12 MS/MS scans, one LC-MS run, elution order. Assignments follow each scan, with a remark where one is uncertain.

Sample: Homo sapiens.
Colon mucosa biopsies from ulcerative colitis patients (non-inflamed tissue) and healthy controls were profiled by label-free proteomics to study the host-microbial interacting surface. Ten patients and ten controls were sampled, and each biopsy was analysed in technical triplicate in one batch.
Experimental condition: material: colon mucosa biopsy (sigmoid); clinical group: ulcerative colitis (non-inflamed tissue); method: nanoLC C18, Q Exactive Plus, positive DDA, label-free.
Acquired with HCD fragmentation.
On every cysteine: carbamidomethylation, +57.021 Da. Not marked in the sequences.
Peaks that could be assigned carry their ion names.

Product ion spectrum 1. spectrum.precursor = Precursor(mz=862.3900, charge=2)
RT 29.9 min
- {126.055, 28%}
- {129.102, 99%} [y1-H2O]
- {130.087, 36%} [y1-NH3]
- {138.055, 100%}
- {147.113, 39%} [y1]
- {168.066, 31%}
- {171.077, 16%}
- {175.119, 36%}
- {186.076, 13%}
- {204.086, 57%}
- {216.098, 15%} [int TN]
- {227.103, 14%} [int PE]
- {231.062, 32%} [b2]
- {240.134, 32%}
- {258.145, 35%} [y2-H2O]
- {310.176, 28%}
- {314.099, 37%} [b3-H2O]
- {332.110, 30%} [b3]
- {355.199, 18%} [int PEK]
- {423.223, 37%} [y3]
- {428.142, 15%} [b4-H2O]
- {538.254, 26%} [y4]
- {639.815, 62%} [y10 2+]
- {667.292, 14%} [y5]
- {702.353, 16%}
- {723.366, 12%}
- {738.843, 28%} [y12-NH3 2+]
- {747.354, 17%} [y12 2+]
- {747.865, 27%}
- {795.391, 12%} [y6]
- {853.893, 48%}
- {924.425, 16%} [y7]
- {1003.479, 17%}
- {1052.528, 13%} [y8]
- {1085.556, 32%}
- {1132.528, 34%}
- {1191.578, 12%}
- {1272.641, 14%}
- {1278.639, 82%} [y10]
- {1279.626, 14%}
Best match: DDTNPEKEKEDFEK
Assignment confidence: almost certain
Mass error: +4.1 ppm; Neutral mass: 1722.765 Da

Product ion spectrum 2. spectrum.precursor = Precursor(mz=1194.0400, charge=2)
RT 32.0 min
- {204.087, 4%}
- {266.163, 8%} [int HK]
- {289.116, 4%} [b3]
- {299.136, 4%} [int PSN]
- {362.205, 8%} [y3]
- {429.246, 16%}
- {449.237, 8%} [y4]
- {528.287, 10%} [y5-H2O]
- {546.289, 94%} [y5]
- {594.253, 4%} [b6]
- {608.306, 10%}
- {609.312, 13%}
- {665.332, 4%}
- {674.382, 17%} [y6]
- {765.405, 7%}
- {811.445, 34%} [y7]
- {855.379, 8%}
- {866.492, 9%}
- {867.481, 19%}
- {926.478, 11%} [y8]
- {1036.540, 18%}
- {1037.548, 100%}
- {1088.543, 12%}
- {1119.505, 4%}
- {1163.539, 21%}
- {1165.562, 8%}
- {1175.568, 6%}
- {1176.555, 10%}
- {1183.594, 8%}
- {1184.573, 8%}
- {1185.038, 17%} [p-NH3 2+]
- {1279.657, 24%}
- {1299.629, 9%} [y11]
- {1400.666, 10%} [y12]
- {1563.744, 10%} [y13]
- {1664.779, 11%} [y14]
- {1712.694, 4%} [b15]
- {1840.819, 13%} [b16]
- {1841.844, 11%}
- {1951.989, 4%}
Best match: SSNFGTQTYTCNVDHKPSNTK isolated at M+1
Assignment confidence: highly likely
Neutral mass: 2386.065 Da (M+1 peak)

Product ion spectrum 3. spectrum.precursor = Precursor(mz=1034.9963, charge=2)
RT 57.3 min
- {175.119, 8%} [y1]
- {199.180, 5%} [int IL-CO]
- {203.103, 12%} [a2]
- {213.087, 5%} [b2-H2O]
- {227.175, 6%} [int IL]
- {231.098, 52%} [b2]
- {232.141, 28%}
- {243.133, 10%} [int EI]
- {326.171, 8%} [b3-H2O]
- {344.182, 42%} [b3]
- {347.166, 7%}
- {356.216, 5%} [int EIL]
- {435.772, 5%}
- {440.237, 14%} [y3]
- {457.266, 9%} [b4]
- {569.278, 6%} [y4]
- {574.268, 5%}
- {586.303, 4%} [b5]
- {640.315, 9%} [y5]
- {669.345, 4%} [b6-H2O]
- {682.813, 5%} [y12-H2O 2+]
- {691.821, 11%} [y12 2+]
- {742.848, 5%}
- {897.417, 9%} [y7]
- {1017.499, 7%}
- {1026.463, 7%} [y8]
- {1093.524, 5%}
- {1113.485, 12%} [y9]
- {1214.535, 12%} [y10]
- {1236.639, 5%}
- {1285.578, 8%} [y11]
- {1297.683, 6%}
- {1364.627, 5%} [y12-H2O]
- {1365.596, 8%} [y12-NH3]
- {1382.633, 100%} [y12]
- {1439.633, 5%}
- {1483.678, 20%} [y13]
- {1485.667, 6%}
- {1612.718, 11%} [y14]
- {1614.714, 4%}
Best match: TEILETPATSEQEAEHQR
Assignment confidence: almost certain
Mass error: +3.5 ppm; Neutral mass: 2067.978 Da

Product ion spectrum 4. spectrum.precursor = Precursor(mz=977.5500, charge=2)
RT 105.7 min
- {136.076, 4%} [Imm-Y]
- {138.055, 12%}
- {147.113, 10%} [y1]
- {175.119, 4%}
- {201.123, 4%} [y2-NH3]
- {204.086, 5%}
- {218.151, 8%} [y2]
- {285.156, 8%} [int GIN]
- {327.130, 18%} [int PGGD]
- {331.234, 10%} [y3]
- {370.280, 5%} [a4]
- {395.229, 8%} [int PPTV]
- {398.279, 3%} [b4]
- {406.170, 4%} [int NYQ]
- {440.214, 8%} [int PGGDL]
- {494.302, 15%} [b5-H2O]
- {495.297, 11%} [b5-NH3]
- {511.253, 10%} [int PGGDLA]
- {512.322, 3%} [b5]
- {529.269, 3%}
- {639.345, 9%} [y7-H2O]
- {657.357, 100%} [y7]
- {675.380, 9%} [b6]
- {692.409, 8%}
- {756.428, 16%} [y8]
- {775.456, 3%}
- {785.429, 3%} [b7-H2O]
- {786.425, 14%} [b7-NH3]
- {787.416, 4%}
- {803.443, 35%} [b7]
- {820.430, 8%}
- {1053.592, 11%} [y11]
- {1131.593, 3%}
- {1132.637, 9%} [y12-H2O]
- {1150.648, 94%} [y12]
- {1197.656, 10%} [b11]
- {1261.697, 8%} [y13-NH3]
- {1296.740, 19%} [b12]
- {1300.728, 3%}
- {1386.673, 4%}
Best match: KVGINYQPPTVVPGGDLAK isolated at M+1
Assignment confidence: highly likely
Neutral mass: 1953.085 Da (M+1 peak)

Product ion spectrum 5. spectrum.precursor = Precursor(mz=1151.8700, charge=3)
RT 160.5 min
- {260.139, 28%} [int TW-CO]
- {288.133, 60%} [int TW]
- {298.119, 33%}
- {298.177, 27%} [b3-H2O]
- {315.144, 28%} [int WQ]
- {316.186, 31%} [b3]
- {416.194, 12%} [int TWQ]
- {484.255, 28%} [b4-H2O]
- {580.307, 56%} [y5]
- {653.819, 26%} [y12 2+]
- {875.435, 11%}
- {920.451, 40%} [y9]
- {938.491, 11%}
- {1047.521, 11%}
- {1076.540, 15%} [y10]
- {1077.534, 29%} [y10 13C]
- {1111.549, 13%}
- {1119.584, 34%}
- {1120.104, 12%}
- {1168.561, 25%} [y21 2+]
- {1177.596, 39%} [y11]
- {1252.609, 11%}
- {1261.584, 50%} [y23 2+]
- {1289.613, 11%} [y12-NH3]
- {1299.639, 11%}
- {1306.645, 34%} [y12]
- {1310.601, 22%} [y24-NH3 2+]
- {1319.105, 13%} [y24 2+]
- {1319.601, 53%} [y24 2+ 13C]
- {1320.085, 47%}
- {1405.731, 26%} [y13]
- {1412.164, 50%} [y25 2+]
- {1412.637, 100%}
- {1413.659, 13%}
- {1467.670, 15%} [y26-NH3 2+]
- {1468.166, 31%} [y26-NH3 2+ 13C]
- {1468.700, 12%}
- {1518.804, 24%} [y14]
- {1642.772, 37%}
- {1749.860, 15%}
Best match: TLTWQWDGEDQTQDTELVETRPAGDGTFQK isolated at M+1
Assignment confidence: highly likely
Neutral mass: 3452.588 Da (M+1 peak)

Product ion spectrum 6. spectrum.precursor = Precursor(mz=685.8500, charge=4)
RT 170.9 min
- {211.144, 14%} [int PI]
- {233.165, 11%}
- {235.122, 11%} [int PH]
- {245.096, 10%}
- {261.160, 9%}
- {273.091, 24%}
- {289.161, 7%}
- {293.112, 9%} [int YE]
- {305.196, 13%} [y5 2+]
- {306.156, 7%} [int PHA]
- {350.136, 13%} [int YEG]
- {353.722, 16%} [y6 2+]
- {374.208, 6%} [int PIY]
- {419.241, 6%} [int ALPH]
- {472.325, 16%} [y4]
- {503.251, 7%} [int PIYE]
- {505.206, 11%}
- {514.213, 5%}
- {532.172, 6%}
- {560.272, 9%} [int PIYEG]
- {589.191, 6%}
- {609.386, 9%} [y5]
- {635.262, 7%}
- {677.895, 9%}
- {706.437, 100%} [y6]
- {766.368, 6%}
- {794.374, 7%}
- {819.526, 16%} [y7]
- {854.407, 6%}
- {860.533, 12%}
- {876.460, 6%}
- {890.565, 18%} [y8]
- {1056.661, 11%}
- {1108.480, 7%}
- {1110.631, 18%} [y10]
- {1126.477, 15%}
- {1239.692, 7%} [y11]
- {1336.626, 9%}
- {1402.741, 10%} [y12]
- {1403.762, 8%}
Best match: M[Oxidation]DSGDGVTHIVPIYEGYALPHAILR
Assignment confidence: highly likely
Mass error: +0.7 ppm; Neutral mass: 2739.371 Da

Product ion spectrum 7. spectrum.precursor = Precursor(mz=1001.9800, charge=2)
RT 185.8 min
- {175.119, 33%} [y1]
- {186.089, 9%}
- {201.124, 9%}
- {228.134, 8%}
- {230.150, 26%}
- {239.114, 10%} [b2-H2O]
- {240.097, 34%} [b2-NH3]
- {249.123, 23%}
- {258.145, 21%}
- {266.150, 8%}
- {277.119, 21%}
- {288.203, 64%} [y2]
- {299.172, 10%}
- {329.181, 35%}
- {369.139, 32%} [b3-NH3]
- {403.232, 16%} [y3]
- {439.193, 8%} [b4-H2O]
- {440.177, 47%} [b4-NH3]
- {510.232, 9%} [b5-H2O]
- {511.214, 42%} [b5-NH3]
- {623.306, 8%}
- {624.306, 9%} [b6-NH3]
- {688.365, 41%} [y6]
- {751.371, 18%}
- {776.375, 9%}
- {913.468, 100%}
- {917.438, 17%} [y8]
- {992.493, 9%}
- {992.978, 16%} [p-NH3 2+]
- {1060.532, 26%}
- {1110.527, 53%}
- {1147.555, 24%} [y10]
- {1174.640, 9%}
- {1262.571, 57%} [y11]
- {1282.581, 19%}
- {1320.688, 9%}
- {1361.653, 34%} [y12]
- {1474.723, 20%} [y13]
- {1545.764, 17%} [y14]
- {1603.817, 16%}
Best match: QQEAALVDMVNDGVEDLR isolated at M+1
Assignment confidence: highly likely
Neutral mass: 2001.945 Da (M+1 peak)

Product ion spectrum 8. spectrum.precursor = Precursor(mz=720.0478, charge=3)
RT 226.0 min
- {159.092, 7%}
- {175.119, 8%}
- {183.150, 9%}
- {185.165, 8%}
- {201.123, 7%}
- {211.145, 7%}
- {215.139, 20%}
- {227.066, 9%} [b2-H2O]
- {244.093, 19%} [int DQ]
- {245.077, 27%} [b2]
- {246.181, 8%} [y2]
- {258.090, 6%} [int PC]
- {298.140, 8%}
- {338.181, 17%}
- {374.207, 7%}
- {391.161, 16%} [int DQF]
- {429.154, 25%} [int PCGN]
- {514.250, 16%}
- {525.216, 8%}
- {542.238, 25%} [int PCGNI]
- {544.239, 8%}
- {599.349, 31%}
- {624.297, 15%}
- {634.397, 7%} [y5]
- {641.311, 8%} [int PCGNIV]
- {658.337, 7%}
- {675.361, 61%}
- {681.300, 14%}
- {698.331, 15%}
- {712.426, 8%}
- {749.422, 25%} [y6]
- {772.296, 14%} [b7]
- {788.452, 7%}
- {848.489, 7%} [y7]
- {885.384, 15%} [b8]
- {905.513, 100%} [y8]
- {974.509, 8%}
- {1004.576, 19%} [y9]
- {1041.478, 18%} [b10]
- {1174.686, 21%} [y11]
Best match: EDVPCGNIVGLVGVDQFLVK
Assignment confidence: almost certain
Mass error: +3.5 ppm; Neutral mass: 2157.122 Da

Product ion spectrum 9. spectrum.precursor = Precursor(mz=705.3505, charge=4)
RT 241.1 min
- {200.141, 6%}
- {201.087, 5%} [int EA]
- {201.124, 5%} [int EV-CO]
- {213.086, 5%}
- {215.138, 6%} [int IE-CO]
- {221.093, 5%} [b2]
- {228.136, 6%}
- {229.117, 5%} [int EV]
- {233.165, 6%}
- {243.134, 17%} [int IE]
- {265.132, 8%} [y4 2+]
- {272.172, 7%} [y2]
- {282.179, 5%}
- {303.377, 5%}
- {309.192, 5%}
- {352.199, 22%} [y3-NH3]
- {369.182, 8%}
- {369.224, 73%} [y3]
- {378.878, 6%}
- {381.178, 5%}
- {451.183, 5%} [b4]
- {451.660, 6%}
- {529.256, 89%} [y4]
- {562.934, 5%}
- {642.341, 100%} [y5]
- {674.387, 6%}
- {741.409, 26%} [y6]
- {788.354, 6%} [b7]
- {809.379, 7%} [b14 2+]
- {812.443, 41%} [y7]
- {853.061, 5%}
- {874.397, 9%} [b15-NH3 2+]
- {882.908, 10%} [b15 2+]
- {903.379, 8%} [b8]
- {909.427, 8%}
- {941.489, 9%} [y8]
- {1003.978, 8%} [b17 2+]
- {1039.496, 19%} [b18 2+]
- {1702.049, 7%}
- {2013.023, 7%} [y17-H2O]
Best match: YGTEVHTDTNKIEEFLEAVLCPPR
Assignment confidence: almost certain
Mass error: +3.0 ppm; Neutral mass: 2817.373 Da

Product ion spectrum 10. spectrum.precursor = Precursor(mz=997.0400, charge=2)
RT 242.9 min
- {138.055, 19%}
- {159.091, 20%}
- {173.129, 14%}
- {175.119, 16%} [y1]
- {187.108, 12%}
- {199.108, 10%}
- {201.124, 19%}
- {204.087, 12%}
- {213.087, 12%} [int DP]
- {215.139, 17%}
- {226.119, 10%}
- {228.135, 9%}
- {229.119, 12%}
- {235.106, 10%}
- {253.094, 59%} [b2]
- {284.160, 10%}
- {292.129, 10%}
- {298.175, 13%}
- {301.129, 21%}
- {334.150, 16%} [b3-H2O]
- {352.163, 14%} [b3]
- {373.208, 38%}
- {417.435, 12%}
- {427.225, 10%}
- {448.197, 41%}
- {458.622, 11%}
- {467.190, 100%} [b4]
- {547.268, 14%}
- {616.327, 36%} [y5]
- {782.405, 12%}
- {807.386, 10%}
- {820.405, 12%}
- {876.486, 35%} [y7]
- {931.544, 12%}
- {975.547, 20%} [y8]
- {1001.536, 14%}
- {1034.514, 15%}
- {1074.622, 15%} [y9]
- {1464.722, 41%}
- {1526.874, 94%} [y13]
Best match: HDVDPIELVVFLPALCR
Assignment confidence: highly likely
Mass error: +7.6 ppm; Neutral mass: 1992.065 Da

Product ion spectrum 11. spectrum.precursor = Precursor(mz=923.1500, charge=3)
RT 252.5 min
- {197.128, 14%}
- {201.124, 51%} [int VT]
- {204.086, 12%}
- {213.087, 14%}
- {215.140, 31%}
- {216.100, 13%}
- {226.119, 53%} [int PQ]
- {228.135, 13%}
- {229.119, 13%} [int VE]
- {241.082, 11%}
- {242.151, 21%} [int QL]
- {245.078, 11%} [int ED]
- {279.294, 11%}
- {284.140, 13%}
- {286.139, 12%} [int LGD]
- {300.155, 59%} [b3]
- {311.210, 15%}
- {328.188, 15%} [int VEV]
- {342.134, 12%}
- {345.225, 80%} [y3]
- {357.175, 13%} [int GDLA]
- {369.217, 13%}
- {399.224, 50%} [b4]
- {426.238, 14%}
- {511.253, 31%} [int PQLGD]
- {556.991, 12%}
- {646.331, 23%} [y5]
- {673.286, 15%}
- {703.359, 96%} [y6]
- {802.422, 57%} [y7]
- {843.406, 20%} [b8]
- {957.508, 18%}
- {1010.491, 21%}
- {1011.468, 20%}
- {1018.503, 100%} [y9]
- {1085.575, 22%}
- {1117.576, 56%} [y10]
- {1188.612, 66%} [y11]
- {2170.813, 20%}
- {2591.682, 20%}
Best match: AVEVVTEDLPQLGDLAVSEVGWDGLR
Assignment confidence: highly likely
Mass error: +7.4 ppm; Neutral mass: 2766.428 Da

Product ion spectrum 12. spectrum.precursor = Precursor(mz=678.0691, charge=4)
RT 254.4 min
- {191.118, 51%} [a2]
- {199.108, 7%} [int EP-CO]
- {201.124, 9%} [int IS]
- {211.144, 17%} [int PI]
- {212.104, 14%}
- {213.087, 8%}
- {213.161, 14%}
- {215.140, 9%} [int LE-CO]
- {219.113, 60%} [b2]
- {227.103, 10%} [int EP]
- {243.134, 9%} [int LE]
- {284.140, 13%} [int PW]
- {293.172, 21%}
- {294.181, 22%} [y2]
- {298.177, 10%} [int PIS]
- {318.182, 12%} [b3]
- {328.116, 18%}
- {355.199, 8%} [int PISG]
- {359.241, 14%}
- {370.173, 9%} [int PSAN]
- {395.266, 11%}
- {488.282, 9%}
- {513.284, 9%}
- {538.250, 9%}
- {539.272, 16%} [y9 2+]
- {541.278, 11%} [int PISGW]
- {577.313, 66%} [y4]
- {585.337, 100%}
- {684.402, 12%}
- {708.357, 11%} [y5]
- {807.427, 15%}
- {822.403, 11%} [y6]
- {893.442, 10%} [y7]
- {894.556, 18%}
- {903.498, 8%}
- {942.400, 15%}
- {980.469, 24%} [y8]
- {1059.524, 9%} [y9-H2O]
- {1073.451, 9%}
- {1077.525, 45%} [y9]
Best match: AFVPISGWN[Deamidated]GDNMLEPSANMPWFK
Assignment confidence: more likely than not
Other contenders: AFVPISGWNGDN[Deamidated]MLEPSANMPWFK (less likely)
Positional isomers that this scan does not fully resolve.
Neutral mass: 2708.247 Da